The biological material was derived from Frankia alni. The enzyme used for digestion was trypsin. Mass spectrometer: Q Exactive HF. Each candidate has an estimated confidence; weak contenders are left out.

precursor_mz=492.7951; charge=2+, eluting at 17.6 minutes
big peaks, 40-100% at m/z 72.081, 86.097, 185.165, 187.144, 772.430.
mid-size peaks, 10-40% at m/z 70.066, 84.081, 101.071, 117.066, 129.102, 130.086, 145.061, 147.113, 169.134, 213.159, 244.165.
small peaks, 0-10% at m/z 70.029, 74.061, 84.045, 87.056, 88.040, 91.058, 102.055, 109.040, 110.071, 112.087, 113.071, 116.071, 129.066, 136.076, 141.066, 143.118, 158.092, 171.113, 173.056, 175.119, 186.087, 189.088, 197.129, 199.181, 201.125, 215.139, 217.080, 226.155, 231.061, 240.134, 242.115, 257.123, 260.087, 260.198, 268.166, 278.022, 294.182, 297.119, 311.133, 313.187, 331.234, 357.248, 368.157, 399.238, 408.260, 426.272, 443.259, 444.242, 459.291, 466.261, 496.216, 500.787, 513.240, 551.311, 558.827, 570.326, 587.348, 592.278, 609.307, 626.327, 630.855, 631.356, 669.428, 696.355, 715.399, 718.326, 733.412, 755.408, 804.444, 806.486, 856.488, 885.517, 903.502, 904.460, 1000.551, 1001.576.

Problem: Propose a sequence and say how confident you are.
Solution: VIGQQQAIK (0.99)

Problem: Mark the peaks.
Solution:
V immonium: 72.081
Q-NH3 immonium: 84.045
K-NH3 immonium: 84.081
L/I immonium: 86.097
Q immonium: 101.071
y_1-H2O: 129.102
y_1-NH3: 130.086
IG-CO internal: 143.118
y_1: 147.113
GQ-CO internal: 158.092
IG internal: 171.113
a_2: 185.165
GQ internal: 186.087
b_2: 213.159
QQ internal: 257.123
y_2: 260.198
y_5++: 294.182
QAI internal: 313.187
y_3: 331.234
y_8++: 443.259
y_4: 459.291
y_5-NH3: 570.326
y_5: 587.348
y_6: 715.399
y_7-NH3: 755.408
y_7: 772.430
y_8: 885.517

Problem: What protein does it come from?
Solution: ATP-dependent protease, Hsp 100, part of multi-chaperone system with DnaK, DnaJ, and GrpE (clpB, Q0RB85), residues 515 to 523.

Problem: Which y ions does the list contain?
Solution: y1, y2, y3, y4, y5, y6, y7 and y8.

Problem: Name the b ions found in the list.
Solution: b2.